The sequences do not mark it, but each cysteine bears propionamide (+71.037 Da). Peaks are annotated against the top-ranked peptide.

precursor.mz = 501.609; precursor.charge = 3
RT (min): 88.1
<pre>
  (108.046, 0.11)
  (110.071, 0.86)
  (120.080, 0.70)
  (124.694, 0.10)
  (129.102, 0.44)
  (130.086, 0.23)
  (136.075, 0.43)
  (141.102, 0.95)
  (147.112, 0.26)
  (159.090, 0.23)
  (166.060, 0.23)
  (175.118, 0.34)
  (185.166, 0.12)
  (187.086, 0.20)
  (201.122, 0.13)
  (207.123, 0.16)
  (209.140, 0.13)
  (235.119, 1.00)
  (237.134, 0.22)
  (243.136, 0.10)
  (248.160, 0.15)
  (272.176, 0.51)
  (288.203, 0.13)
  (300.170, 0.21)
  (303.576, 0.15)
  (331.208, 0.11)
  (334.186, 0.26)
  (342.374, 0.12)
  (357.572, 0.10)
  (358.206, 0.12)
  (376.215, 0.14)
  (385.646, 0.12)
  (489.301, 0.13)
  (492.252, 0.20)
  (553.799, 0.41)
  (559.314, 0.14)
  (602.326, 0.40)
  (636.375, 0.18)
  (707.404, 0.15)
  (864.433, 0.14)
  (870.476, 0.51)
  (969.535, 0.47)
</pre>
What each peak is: 147.112 [y1 +K], 248.160 [y2 +T], 376.215 [y3 +Q], 489.301 [y4 +L], 636.375 [y5 +F], 707.404 [y6 +A], 870.476 [y7 +Y], 969.535 [y8 +V], 553.799 [y9(2+) +H], 602.326 [y10(2+) +P], 300.170 [b2 +IW], 129.102 [y1-H2O], 130.086 [y1-NH3], 358.206 [y3-H2O], 272.176 [a2], 207.123 [int(PH-CO)], 209.140 [int(HV-CO)], 235.119 [int(PH)], 237.134 [int(HV)], 334.186 [int(PHV)], 110.071 [imm. H], 120.080 [imm. F], 136.075 [imm. Y], 159.090 [imm. W]
Match: IWPHVYAFLQTK [0.99]
Modifications: none
Elemental formula: C75H107N17O16
Monoisotopic mass: 1501.8082 Da
Bond coverage: 10 of 11
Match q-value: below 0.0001
Taxon: Bos taurus
Residues the ladder does not order: I1-W2

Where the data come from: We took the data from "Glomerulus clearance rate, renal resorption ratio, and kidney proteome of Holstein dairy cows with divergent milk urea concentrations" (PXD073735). Biological source: Bos taurus. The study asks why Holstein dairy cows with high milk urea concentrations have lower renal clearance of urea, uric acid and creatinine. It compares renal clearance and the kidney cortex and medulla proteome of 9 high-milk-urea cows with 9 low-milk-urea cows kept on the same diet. Sample details: strain: German Holstein; material: kidney cortex and medulla; medium: total mixed ration, 15% crude protein. The enzyme used for digestion was trypsin. Instrument for these spectra: Q Exactive HF.